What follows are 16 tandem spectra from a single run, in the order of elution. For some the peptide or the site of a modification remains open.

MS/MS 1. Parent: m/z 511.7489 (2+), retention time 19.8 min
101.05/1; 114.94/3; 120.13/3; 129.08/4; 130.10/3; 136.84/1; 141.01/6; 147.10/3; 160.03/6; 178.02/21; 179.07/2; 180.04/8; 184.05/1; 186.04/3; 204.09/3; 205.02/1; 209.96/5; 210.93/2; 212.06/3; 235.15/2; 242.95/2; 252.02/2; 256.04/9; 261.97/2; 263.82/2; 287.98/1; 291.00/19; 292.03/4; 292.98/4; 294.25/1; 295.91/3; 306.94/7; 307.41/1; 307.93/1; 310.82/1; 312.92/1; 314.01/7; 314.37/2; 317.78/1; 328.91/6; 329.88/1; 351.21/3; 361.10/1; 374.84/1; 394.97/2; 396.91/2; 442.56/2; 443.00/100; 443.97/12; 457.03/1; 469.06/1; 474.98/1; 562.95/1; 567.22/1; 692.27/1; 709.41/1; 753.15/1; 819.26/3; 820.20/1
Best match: [+57.0215]-KQQDDFGK
Match confidence: doubtful
Close rivals: K[+57.0215]QQDDFGK (doubtful)
The site of the modification is ambiguous.
Fragment matches (best match): y1 = 147.10; y2 = 204.09; y3 = 351.21; y5(2+) = 291.00; b2 = 314.01; y1-H2O = 129.08; immonium F = 120.13

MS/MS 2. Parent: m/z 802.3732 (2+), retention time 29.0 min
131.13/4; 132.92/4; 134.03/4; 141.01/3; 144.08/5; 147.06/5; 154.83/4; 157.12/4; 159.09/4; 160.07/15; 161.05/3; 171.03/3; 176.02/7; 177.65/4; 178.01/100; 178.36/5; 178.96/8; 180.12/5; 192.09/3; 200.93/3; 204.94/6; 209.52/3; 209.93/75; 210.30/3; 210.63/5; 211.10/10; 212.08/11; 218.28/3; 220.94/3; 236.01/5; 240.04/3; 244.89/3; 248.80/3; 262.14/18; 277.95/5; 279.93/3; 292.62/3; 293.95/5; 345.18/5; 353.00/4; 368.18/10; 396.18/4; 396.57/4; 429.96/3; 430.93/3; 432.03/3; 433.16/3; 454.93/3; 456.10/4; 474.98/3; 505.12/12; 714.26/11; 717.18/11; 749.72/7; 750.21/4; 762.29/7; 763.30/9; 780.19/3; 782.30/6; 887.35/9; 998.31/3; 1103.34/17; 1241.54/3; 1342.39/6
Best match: [+57.0215]-AIMGASEGLPDGADSR
Match confidence: doubtful
Fragment matches: y2 = 262.14; y5 = 505.12; y11 = 1103.34; b14 = 1342.39; y10-H2O = 998.31; a3 = 345.18; y7 or b7 = 717.18; y9 or b9 = 887.35

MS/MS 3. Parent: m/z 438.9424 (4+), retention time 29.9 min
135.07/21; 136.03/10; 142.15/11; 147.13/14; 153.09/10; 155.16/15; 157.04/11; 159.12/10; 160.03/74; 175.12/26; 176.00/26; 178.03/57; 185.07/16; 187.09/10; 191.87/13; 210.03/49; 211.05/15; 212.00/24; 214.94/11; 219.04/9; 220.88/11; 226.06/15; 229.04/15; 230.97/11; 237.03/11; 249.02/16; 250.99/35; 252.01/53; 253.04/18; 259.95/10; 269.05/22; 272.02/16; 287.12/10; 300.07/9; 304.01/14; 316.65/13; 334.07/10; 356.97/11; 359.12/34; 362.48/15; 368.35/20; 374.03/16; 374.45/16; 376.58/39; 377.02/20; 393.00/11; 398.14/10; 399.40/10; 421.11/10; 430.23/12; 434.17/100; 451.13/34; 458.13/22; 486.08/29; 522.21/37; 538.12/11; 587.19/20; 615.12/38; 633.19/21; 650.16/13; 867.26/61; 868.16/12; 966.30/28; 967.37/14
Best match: C[+39.9949]RGEEHDVHQAFER
Match confidence: leaning
Fragment matches: y1 = 175.12; y2 = 304.01; y3 = 451.13; y3(2+) = 226.06; y4 = 522.21; y5 = 650.16; b2 = 300.07; b3 = 356.97; b4 = 486.08; b5 = 615.12; b6(2+) = 376.58; b7 = 867.26; b7(2+) = 434.17; b8 = 966.30; y1-H2O = 157.04; y5-NH3 = 633.19; a2 = 272.02; a4 = 458.13; a5 = 587.19; b7 isotope = 868.16; b8 isotope = 967.37

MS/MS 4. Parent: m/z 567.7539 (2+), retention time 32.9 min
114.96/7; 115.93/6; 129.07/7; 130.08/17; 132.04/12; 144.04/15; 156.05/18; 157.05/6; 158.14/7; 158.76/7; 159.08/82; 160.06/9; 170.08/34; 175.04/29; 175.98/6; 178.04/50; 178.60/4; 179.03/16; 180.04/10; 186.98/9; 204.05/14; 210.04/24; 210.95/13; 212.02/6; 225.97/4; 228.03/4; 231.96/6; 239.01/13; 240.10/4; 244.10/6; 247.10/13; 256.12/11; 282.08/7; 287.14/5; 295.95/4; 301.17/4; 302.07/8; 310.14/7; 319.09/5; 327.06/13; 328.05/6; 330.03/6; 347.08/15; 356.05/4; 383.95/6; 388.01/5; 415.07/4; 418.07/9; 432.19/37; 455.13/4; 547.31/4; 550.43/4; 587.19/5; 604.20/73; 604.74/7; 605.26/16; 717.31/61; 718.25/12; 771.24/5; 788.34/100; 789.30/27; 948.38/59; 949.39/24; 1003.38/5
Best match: WC[+57.0215]AVGQ[+0.9840]QER
Match confidence: fairly confident
Close rivals: WC[+57.0215]AVGQQ[+0.9840]ER (doubtful)
The site of the modification is ambiguous.
Fragment matches (best match): y1 = 175.04; y3 = 432.19; y6 = 717.31; y7 = 788.34; y8 = 948.38; b2 = 347.08; b3 = 418.07; y1-NH3 = 158.14; y2-NH3 = 287.14; y3-NH3 = 415.07; y7-NH3 = 771.24; b2-NH3 = 330.03; a2 = 319.09; y6 isotope = 718.25; y7 isotope = 789.30; y8 isotope = 949.39

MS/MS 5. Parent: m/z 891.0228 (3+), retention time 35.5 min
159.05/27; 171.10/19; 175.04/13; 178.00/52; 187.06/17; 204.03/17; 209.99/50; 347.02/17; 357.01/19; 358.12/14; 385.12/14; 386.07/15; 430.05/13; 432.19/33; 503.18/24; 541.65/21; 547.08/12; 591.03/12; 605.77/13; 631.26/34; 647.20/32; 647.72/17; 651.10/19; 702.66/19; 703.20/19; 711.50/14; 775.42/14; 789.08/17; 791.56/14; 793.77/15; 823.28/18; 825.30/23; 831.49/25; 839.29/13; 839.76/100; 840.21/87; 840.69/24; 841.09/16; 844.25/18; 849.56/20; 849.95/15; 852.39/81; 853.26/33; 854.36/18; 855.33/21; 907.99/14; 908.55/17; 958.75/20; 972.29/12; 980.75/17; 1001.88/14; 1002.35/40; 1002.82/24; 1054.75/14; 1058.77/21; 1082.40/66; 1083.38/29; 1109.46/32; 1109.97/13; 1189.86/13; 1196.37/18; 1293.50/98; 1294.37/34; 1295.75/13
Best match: FGPTC[+57.0215]ADEDPC[+57.0215]QPNPC[+57.0215]H[+57.0215]GAAPC[+57.0215]R
Match confidence: leaning
Fragment matches: y1 = 175.04; y3 = 432.19; y4 = 503.18; y6 = 631.26; y7 = 825.30; y9 = 1082.40; y9(2+) = 541.65; y10 = 1196.37; y11 = 1293.50; y11(2+) = 647.20; y12(2+) = 711.50; y13(2+) = 791.56; y14(2+) = 839.76; y18(2+) = 1054.75; y21(3+) = 823.28; b15(2+) = 844.25; b2-H2O = 187.06; b4-H2O = 385.12; y9 isotope = 1083.38; y11 isotope = 1294.37

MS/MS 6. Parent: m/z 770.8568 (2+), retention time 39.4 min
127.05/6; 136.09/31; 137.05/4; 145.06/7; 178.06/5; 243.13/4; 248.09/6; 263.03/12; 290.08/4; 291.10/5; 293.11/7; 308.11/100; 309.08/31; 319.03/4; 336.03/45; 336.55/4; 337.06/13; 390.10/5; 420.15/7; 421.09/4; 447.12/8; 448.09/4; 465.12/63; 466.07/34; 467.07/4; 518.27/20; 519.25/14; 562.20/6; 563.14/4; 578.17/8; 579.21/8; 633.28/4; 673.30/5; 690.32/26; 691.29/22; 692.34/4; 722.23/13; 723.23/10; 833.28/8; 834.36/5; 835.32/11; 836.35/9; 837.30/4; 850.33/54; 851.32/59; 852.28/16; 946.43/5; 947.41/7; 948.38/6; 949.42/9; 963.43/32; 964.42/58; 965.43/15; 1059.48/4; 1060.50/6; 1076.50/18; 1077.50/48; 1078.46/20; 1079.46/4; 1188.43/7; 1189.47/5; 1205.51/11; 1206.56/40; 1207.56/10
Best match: D[+57.0215]YELLC[+57.0215]GDNTRK
Match confidence: tentative
Close rivals: [+57.0215]-DYELLC[+57.0215]GDNTRK (doubtful)
The site of the modification is ambiguous.
Fragment matches (best match): y4 = 518.27; y5 = 633.28; y6 = 690.32; y7 = 850.33; y8 = 963.43; y9 = 1076.50; y10 = 1205.51; b2 = 336.03; b3 = 465.12; b4 = 578.17; b5 = 691.29; b6 = 851.32; y8-NH3 = 946.43; y9-NH3 = 1059.48; b2-NH3 = 319.03; b3-H2O = 447.12; a1 = 145.06; a2 = 308.11; immonium Y = 136.09; b5 isotope = 692.34; b6 isotope = 852.28

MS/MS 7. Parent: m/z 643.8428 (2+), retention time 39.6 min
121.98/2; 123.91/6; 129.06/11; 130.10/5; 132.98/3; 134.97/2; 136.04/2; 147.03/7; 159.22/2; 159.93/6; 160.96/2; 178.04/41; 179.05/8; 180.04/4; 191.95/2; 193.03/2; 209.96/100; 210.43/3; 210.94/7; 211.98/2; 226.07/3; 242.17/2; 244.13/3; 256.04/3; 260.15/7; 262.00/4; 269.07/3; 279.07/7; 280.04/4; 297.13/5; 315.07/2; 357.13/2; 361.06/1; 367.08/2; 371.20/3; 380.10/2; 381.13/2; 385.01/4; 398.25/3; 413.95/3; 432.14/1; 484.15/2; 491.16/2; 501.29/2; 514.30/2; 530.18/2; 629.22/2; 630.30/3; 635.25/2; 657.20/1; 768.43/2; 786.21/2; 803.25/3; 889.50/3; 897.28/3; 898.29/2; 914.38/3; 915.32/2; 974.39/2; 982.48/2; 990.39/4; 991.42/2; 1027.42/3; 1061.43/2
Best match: D[-18.0106]KATC[+57.0215]VEQILK
Match confidence: fairly confident
Fragment matches: y1 = 147.03; y2 = 260.15; y4 = 501.29; y5 = 630.30; y7 = 889.50; y8 = 990.39; y9 = 1061.43; b2 = 226.07; b3 = 297.13; b4 = 398.25; b7 = 786.21; b8 = 914.38; b9 = 1027.42; y1-H2O = 129.06; y2-H2O = 242.17; b3-H2O = 279.07; b4-H2O = 380.10; b7-H2O = 768.43; b8-NH3 = 897.28; a3 = 269.07; a5 = 530.18; b8-NH3 isotope = 898.29; b8 isotope = 915.32; y8 isotope = 991.42

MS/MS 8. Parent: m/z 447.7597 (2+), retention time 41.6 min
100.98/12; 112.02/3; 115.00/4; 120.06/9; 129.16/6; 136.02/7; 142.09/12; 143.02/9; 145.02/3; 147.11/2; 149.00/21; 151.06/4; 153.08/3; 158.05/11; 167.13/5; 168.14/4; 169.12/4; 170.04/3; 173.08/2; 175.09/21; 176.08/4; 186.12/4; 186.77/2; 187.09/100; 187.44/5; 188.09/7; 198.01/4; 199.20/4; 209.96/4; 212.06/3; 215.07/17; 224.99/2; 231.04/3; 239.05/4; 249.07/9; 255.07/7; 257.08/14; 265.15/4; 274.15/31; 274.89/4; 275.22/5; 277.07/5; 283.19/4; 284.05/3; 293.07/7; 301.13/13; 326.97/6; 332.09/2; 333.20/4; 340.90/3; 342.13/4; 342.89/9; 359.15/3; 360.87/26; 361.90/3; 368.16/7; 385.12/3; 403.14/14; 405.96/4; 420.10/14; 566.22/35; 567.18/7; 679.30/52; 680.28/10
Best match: TLIYEVR picked at isotope +1
Match confidence: confident
Fragment matches: y1 = 175.09; y2 = 274.15; y3 = 403.14; y4 = 566.22; y5 = 679.30; b2 = 215.07; y1-NH3 = 158.05; y2-NH3 = 257.08; y3-H2O = 385.12; a2 = 187.09; immonium Y = 136.02; y4 isotope = 567.18; y5 isotope = 680.28

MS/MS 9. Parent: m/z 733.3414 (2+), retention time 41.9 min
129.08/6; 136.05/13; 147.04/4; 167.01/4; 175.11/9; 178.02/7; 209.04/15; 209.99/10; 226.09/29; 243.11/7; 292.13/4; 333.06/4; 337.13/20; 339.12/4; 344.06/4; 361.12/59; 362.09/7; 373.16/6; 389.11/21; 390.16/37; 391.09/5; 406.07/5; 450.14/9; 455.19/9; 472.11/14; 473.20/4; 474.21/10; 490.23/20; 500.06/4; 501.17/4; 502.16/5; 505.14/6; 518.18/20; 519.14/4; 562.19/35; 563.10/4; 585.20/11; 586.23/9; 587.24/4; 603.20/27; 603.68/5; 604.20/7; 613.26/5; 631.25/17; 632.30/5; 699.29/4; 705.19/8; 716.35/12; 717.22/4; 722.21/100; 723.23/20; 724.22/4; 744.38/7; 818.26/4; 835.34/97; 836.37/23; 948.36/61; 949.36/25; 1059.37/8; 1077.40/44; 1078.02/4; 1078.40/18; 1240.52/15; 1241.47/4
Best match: KN[-17.0265]YELLC[+57.0215]GDNTR
Match confidence: tentative
Fragment matches: y1 = 175.11; y3 = 390.16; y4 = 505.14; y5 = 562.19; y6 = 722.21; y7 = 835.34; y8 = 948.36; y9 = 1077.40; y10 = 1240.52; b2 = 226.09; b3 = 389.11; b4 = 518.18; b5 = 631.25; b6 = 744.38; y3-NH3 = 373.16; y6-NH3 = 705.19; y7-NH3 = 818.26; b2-NH3 = 209.04; b4-H2O = 500.06; b4-NH3 = 501.17; b5-H2O = 613.26; b9-NH3 = 1059.37; a3 = 361.12; a4 = 490.23; a5 = 603.20; a6 = 716.35; immonium Y = 136.05; y3 isotope = 391.09; b4 isotope = 519.14; y5 isotope = 563.10; b5 isotope = 632.30; y6 isotope = 723.23; y7 isotope = 836.37; y8 isotope = 949.36; y10 isotope = 1241.47

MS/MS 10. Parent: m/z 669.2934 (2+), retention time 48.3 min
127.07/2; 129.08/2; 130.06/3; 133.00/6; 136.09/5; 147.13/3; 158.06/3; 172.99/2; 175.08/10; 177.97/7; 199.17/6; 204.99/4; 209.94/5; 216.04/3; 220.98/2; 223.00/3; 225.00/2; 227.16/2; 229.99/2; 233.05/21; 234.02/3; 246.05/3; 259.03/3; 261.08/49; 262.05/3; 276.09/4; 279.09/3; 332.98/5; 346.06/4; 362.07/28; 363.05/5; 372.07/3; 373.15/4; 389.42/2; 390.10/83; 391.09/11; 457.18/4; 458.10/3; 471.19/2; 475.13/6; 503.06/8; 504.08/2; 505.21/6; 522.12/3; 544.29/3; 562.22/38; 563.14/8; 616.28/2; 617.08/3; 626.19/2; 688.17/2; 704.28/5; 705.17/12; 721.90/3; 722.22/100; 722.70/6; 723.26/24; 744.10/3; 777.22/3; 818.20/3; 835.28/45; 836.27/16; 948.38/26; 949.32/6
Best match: N[-17.0265]YELLC[+57.0215]GDNTR
Match confidence: leaning
Fragment matches: y1 = 175.08; y2 = 276.09; y4 = 505.21; y5 = 562.22; y6 = 722.22; y7 = 835.28; b2 = 261.08; b4 = 503.06; b5 = 616.28; y1-NH3 = 158.06; y5-H2O = 544.29; y6-H2O = 704.28; y6-NH3 = 705.17; a2 = 233.05; a3 = 362.07; b3 or y3 = 390.10; y8 or b8 = 948.38; immonium Y = 136.09; b4 isotope = 504.08; y5 isotope = 563.14; y7 isotope = 836.27

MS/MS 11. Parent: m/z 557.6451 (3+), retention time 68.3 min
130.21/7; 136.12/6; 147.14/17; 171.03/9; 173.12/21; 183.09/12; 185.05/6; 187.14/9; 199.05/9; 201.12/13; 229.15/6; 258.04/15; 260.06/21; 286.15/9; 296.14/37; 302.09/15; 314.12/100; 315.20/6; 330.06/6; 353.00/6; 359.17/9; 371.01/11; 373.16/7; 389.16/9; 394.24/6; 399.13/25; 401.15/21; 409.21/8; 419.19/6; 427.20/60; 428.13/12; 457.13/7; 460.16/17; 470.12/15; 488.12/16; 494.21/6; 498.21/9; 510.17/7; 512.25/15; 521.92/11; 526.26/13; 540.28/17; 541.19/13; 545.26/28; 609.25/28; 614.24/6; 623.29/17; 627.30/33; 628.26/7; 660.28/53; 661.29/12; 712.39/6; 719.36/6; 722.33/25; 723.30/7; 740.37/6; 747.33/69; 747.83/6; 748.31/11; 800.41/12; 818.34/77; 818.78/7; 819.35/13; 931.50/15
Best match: VTIPTDLIASN[+0.9840]GEVIK
Match confidence: confident
Fragment matches: y1 = 147.14; y2 = 260.06; y3 = 359.17; y4 = 488.12; y5 = 545.26; y6 = 660.28; y7 = 747.33; y8 = 818.34; y9 = 931.50; b2 = 201.12; b3 = 314.12; b5 = 512.25; b6 = 627.30; b7 = 740.37; b8(2+) = 427.20; b2-H2O = 183.09; b3-H2O = 296.14; b5-H2O = 494.21; b6-H2O = 609.25; b7-H2O = 722.33; a2 = 173.12; a3 = 286.15; a7 = 712.39; b6 isotope = 628.26; y6 isotope = 661.29; b7-H2O isotope = 723.30

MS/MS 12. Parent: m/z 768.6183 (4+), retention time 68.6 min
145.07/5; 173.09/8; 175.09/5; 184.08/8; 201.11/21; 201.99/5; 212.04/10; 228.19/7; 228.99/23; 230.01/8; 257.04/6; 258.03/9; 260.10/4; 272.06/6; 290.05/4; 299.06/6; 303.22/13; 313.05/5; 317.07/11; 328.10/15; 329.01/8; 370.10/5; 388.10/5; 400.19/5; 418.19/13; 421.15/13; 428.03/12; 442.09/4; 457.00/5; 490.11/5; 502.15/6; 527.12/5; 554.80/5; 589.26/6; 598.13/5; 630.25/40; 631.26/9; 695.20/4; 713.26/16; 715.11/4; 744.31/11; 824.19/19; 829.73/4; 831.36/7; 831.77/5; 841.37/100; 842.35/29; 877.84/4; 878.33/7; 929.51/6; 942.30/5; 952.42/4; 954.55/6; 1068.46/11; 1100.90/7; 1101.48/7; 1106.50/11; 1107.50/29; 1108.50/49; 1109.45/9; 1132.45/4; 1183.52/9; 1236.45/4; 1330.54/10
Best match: C[+39.9949]LAEGSGDVAFVKHSTVFDNLPNPDDRK
Match confidence: leaning
Fragment matches: y2 = 303.22; y3 = 418.19; y5 = 630.25; y6 = 744.31; y7 = 841.37; y7(2+) = 421.15; y8 = 954.55; y9 = 1068.46; y10 = 1183.52; y11 = 1330.54; y15(2+) = 877.84; b2 = 257.04; b3 = 328.10; b4 = 457.00; y3-H2O = 400.19; a2 or b4(2+) = 228.99; b21-NH3(2+) or b21-H2O(2+) = 1107.50; y5 isotope = 631.26; y7 isotope = 842.35

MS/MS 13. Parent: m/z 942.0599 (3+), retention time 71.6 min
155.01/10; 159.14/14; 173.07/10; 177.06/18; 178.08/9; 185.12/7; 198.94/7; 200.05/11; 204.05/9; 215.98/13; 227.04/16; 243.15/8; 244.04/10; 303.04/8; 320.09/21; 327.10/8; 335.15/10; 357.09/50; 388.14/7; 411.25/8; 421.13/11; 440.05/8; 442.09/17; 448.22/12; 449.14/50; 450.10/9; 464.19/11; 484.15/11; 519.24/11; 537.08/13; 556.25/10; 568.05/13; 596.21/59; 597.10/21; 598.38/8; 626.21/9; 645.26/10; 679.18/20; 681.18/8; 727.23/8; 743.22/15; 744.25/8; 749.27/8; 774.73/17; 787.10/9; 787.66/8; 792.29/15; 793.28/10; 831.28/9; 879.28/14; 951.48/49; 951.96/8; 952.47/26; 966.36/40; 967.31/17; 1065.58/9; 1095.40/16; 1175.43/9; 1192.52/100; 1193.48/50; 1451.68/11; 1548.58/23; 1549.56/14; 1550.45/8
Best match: [+57.0215]-FDEFFSQSC[+57.0215]APGSDPESSLC[+57.0215]ALC[+57.0215]R
Match confidence: leaning
Fragment matches: y2 = 335.15; y3 = 448.22; y4 = 519.24; y5 = 679.18; y6 = 792.29; y7 = 879.28; y7(2+) = 440.05; y8 = 966.36; y9 = 1095.40; y10 = 1192.52; y13 = 1451.68; y14 = 1548.58; y14(2+) = 774.73; b2 = 320.09; b3 = 449.14; b4 = 596.21; b5 = 743.22; y10-NH3 = 1175.43; b2-NH3 = 303.04; a1 = 177.06; a3 = 421.13; b3 isotope = 450.10; b4 isotope = 597.10; b5 isotope = 744.25; y6 isotope = 793.28; y8 isotope = 967.31; y10 isotope = 1193.48; y14 isotope = 1549.56

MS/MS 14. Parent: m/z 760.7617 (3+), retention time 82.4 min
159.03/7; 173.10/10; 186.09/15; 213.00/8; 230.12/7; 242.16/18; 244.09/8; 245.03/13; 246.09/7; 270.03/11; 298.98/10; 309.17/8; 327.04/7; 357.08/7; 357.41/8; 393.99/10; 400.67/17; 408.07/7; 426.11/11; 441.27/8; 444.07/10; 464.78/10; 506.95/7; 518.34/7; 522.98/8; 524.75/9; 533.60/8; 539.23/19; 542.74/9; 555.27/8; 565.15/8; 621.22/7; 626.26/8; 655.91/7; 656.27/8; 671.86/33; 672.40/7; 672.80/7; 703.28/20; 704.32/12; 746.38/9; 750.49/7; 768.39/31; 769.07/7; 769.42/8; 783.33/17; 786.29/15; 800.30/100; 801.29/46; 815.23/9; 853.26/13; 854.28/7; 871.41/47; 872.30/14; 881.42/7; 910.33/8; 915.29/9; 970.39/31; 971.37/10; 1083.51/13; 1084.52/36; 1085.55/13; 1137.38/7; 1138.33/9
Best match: [+57.0215]-VLSSLQTIQGLLVAPGGAGSQAR
Match confidence: tentative
Fragment matches: y8 = 703.28; y9 = 800.30; y9(2+) = 400.67; y10 = 871.41; y11 = 970.39; y12 = 1083.51; b2 = 270.03; b4 = 444.07; b7 = 786.29; b10 = 1084.52; b12(2+) = 656.27; y9-NH3 = 783.33; b4-H2O = 426.11; b5-H2O = 539.23; b7-H2O = 768.39; b8-H2O = 881.42; a2 = 242.16; y12(2+) or b10(2+) = 542.74; y10-H2O or y18-H2O(2+) = 853.26; y9 isotope = 801.29; y10 isotope = 872.30; y11 isotope = 971.37; b10 isotope = 1085.55

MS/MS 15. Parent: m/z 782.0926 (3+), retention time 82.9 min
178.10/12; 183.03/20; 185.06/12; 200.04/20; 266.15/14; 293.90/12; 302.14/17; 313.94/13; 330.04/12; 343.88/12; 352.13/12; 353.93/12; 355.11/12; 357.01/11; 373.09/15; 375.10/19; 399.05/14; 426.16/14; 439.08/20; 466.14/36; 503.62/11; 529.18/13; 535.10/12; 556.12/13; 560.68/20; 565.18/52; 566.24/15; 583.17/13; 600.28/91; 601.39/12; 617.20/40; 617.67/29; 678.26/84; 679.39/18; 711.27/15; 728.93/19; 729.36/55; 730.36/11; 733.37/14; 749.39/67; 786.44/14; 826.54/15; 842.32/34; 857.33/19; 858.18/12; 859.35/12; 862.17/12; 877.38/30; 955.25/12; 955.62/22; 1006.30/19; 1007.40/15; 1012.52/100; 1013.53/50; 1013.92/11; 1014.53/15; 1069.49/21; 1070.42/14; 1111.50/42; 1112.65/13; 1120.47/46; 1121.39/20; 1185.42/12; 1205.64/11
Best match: H[+57.0215]AAEVLAQENLVGLLEPINTR
Match confidence: tentative
Close rivals: [+57.0215]-HAAEVLAQENLVGLLEPINTR (doubtful)
The site of the modification is ambiguous.
Fragment matches (best match): y5 = 600.28; y6 = 729.36; y7 = 842.32; y8 = 955.62; y9 = 1012.52; y10 = 1111.50; y10(2+) = 556.12; b2 = 266.15; b4 = 466.14; b5 = 565.18; b6 = 678.26; b7 = 749.39; b7(2+) = 375.10; b8 = 877.38; b8(2+) = 439.08; b9 = 1006.30; b9(2+) = 503.62; b10 = 1120.47; b10(2+) = 560.68; b11(2+) = 617.20; y3-NH3 = 373.09; y6-H2O = 711.27; b5 isotope = 566.24; y5 isotope = 601.39; b6 isotope = 679.39; y6 isotope = 730.36; b9 isotope = 1007.40; y9 isotope = 1013.53; y10 isotope = 1112.65; b10 isotope = 1121.39

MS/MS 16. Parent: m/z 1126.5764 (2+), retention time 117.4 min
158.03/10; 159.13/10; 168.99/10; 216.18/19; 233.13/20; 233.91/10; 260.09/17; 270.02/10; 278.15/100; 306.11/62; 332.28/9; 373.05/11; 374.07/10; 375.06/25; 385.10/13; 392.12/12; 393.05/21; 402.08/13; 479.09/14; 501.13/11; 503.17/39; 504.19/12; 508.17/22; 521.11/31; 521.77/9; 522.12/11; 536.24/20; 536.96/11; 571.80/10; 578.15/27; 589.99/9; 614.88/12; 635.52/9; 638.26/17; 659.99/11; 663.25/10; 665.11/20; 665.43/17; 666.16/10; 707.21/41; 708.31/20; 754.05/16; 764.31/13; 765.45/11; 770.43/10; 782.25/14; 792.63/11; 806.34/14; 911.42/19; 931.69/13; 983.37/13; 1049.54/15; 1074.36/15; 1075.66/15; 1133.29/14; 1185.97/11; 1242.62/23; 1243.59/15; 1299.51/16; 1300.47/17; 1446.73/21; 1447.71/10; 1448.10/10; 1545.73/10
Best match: [+57.0215]-TFSQWVFGPAYFVEYLIK
Match confidence: leaning
Fragment matches: y2 = 260.09; y3 = 373.05; y4 = 536.24; y5 = 665.43; y6 = 764.31; y7 = 911.42; y8 = 1074.36; y10 = 1242.62; y11 = 1299.51; y12 = 1446.73; y13 = 1545.73; b2 = 306.11; b3 = 393.05; b4 = 521.11; b5 = 707.21; b6 = 806.34; b3-H2O = 375.06; b4-H2O = 503.17; a2 = 278.15; b5 isotope = 708.31; y10 isotope = 1243.59; y12 isotope = 1447.71

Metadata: Proteins were cut into peptides with trypsin. Precursor fragmentation: HCD. Fragments were measured at unit resolution, so match them within 0.5 m/z.